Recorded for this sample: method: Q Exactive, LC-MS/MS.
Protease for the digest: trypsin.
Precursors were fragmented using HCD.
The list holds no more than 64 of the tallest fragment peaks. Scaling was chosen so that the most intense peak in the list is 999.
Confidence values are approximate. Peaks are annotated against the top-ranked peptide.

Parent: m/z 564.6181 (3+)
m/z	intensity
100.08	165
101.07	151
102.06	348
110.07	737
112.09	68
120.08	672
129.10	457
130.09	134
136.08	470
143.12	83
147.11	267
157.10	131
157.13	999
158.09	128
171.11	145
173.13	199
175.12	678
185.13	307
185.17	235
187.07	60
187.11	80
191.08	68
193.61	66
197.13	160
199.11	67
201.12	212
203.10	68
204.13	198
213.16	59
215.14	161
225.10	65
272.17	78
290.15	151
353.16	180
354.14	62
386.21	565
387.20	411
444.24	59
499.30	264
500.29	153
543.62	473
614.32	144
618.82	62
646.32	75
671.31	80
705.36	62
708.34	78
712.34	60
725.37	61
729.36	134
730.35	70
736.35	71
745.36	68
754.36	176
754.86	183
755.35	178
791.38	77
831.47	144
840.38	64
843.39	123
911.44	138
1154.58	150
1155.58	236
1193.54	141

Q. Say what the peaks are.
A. [(157.13, "a2"), (110.07, "H immonium"), (175.12, "y1"), (386.21, "y3"), (185.13, "b2"), (499.30, "y4"), (754.86, "y13++ isotope"), (754.36, "y13++"), (1154.58, "y10"), (614.32, "y5"), (1193.54, "b11"), (729.36, "y6"), (158.09, "y1-NH3"), (843.39, "y7"), (646.32, "y11++"), (736.35, "b7"), (112.09, "R-NH3 immonium"), (745.36, "y13-H2O++"), (193.61, "y3++"), (354.14, "internal SQ(+0.98)H")]

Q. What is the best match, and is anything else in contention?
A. ALSQ(+0.98)HPTLNDDLPNR
Assignment confidence: 0.99

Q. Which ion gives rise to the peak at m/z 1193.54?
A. m/z 1193.54 represents b11, namely the first 11 residues (ALSQHPTLNDD), charge 1+.

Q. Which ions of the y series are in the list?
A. y1, y3, y4, y5, y6, y7, y10, y11 and y13.

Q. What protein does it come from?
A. Flavin-containing monooxygenase 5 (FMO5, P49326), residues 278 to 292.